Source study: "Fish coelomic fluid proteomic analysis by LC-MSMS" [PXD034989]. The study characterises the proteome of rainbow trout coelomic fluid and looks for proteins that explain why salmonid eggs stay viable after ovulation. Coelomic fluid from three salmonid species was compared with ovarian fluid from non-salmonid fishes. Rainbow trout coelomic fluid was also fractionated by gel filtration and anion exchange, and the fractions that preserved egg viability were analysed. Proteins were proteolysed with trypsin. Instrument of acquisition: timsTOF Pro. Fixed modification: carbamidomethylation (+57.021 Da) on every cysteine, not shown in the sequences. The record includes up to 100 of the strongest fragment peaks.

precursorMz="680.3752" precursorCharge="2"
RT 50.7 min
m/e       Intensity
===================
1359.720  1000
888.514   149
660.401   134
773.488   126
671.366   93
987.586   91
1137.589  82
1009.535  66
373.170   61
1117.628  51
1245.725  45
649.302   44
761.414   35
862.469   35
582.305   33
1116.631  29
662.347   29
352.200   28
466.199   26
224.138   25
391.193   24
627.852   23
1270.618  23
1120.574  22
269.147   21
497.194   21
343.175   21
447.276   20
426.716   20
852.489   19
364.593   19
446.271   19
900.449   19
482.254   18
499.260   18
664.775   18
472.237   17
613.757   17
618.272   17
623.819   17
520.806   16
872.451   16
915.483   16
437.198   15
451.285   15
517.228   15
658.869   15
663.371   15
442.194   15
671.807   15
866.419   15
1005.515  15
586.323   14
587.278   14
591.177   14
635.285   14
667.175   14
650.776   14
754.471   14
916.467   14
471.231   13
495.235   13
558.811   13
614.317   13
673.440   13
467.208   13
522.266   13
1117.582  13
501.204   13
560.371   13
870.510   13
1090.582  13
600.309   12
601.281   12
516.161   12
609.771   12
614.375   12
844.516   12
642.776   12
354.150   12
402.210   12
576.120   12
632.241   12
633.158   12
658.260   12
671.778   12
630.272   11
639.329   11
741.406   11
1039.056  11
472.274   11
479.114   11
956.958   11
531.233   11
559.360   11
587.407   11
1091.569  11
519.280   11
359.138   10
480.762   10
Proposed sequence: DKEVDITIGLTR
Posterior probability: 0.99
Modified residues: none
Monoisotopic mass: 1358.7405 Da
Precursor error: -3.5 ppm
Explained intensity: 23%
From protein: Inter-alpha-trypsin inhibitor heavy chain H3-like (LOC110528433, A0A8C7NZF6)
Measured neutral mass: 1358.736 Da
Order taken from the database: D1-K2, G9-R12
Ions assigned: y4 at 446.27; y5 at 559.36; y6 at 660.40; y7 at 773.49; y8 at 888.51; y9 at 987.59; y10 at 1116.63; y10(2+) at 558.81; b3 at 373.17; b4 at 472.24; b5 at 587.28; y8-H2O at 870.51; p-H2O(2+) at 671.37